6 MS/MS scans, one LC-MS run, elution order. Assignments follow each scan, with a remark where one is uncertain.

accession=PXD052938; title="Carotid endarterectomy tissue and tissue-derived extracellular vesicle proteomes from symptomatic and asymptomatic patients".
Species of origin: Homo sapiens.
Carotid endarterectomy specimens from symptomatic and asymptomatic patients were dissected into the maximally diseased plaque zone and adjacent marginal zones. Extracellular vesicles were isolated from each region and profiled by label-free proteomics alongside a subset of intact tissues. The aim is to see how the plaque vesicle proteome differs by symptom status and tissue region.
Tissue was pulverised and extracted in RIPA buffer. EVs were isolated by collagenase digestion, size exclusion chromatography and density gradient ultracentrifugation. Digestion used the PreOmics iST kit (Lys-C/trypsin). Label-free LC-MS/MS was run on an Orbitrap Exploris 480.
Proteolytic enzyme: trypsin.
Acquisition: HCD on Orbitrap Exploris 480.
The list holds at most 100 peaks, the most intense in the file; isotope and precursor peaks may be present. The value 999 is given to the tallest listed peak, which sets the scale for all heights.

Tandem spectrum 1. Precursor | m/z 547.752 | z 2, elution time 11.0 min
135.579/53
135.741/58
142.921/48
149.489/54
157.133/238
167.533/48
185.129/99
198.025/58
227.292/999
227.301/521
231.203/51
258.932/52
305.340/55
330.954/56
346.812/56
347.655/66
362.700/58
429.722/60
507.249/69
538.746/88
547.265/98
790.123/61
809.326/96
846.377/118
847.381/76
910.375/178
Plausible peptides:
1) ALTDM(diox)PQMR (30%)
2) ALTDMPQM(diox)R (10%)
The peaks do not settle the modification site.
Ions assigned (first sequence):
  347.66 y5++
  809.33 y6 +D
  910.38 y7 +T
  185.13 b2 +AL
  157.13 a2
  538.75 p-H2O++

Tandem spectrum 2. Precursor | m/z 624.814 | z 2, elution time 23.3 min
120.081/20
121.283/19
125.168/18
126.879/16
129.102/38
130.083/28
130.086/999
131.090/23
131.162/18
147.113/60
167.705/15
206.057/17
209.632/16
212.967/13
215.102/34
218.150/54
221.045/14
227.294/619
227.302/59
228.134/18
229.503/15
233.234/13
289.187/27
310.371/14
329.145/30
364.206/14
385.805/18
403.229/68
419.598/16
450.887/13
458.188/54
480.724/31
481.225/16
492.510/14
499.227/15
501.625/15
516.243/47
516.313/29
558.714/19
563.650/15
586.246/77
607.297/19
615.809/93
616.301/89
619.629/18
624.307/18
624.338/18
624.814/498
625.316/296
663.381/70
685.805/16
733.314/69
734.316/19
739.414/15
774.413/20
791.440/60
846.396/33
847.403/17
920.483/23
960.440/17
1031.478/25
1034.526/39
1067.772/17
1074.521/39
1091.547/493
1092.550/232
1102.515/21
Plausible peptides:
1) QAEQEFLANAK (75%)
2) QAEEQFLANAK (15%)
3) QAEQEFLNAAK (5%)
The order of two neighbouring residues is in doubt.
Ions assigned (first sequence):
  147.11 y1 +K
  218.15 y2 +A
  403.23 y4 +AN
  516.31 y5 +L
  663.38 y6 +F
  920.48 y8 +QE
  329.15 b3 +QAE
  586.25 b5 +QE
  733.31 b6 +F
  846.40 b7 +L
  1031.48 b9 +AN
  1102.52 b10 +A
  129.10 y1-H2O
  130.09 y1-NH3
  774.41 y7-H2O
  1074.52 a10
  615.81 p-H2O++
  616.30 p-NH3++
  624.81 p++
  458.19 int AEQE
  120.08 F immonium
  131.09 y1-NH3 13C
  625.32 p++ 13C
  734.32 b6 13C
  847.40 b7 13C

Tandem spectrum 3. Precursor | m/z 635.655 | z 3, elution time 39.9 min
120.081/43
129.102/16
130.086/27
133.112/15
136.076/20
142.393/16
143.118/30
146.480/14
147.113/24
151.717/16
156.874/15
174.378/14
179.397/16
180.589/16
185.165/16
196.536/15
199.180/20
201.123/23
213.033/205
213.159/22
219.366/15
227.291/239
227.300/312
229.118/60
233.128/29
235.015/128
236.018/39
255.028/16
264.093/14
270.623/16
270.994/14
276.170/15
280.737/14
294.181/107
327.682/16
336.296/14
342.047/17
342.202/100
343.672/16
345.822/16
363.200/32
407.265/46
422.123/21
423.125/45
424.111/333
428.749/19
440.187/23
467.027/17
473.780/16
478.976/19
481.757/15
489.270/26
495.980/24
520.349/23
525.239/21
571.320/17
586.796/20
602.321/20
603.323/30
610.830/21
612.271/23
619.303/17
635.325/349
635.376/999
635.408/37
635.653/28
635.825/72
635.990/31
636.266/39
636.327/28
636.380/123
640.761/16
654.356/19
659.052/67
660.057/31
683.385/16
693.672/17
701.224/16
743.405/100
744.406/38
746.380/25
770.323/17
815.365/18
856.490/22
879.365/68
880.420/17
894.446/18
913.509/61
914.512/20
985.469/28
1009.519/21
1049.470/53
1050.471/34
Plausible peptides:
1) RDVTVTAIGIGDM(ox)FHEK (75%)
Ions assigned:
  147.11 y1 +K
  879.37 y7
  440.19 y7++
  1049.47 y9 +GI
  525.24 y9++
  571.32 b5
  743.41 b7 +TA
  856.49 b8 +I
  428.75 b8++
  913.51 b9 +G
  129.10 y1-H2O
  130.09 y1-NH3
  815.37 y7-CH4SO
  985.47 y9-CH4SO
  654.36 b6-H2O
  327.68 b6-H2O++
  363.20 b7-H2O++
  635.65 p+++
  120.08 F immonium
  635.99 p+++ 13C
  636.33 p+++ 13C2
  744.41 b7 13C
  914.51 b9 13C
  1050.47 y9 13C

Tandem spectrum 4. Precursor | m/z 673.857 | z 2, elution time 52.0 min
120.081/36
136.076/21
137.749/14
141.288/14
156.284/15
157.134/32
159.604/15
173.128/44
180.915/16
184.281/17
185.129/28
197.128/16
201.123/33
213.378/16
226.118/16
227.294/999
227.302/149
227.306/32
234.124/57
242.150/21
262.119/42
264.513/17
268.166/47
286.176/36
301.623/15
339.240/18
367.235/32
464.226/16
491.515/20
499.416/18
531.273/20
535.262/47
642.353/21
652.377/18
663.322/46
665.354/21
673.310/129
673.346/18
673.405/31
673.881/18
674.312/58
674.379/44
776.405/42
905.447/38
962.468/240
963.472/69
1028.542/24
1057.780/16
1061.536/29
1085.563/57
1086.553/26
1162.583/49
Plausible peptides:
1) LATVGELQAAW(diox)R (85%)
Ions assigned:
  464.23 y3 +AW(diox)R
  535.26 y4 +A
  663.32 y5 +Q
  776.41 y6 +L
  905.45 y7 +E
  962.47 y8 +G
  1061.54 y9 +V
  531.27 y9++
  1162.58 y10 +T
  185.13 b2 +LA
  286.18 b3 +T
  268.17 b3-H2O
  367.24 b4-H2O
  157.13 a2
  963.47 y8 13C

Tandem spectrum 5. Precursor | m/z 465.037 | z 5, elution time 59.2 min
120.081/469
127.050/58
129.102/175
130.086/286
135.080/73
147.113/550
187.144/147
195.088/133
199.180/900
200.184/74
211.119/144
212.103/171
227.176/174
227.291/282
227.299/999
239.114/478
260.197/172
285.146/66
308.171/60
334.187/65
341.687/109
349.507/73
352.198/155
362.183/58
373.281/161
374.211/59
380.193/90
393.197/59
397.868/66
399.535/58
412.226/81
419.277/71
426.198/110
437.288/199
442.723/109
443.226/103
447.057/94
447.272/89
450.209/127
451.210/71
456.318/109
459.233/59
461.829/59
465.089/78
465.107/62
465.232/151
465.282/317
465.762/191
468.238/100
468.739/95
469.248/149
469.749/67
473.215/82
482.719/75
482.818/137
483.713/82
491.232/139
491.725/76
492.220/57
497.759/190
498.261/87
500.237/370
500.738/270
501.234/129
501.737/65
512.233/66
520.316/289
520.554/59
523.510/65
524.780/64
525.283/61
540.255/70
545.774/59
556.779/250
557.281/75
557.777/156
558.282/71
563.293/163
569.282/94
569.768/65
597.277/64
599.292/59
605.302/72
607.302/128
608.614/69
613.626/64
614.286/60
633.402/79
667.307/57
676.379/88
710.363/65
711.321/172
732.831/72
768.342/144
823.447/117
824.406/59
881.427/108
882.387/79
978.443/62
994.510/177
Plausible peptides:
1) IITHPNFNGNTLDNDIM(ox)LIK, carrying a sodium ion in place of a proton (+21.982 Da) at an undetermined site (90%)
Ions assigned:
  147.11 y1 +K
  260.20 y2 +I
  373.28 y3 +L
  187.14 y3++
  520.32 y4 +M(ox)
  633.40 y5 +I
  227.18 b2 +II
  676.38 b6
  823.45 b7 +F
  412.23 b7++
  469.25 b8++ +N
  994.51 b9 +G
  497.76 b9++
  605.30 b11++ +NT
  129.10 y1-H2O
  130.09 y1-NH3
  456.32 y4-CH4SO
  491.73 y8-NH3++
  447.27 b4-H2O
  545.77 b10-H2O++
  199.18 a2
  211.12 int TH-CO
  212.10 int PN
  239.11 int TH
  334.19 int ITH-H2O
  352.20 int ITH
  374.21 int IM(ox)L
  450.21 int THPN
  473.22 int PNFN
  120.08 F immonium
  200.18 a2 13C
  451.21 int THPN 13C
  469.75 b8++ 13C
  498.26 b9++ 13C

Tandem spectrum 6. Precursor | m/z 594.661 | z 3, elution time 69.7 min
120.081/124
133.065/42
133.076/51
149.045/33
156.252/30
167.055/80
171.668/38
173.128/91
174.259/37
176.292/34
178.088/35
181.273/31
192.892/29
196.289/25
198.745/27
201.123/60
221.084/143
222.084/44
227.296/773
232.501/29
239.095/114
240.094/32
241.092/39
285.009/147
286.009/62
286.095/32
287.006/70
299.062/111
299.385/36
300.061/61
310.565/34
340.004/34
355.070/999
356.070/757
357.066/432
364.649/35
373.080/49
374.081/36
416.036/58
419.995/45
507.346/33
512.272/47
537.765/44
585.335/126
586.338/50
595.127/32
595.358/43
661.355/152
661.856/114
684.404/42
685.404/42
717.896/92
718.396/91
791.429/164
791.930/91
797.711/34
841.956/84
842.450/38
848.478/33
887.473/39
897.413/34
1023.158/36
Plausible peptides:
1) VTFLGLQHW(ox)VPELAR (65%)
2) VTFLGLQH(ox)WVPELAR (10%)
The peaks do not settle the modification site.
Ions assigned (first sequence):
  585.34 y5
  684.40 y6 +V
  512.27 y8++ +HW(ox)
  661.36 y11++ +GLQ
  717.90 y12++ +L
  791.43 y13++ +F
  841.96 y14++ +T
  201.12 b2 +VT
  173.13 a2
  120.08 F immonium
  586.34 y5 13C
  661.86 y11++ 13C
  718.40 y12++ 13C
  791.93 y13++ 13C
  842.45 y14++ 13C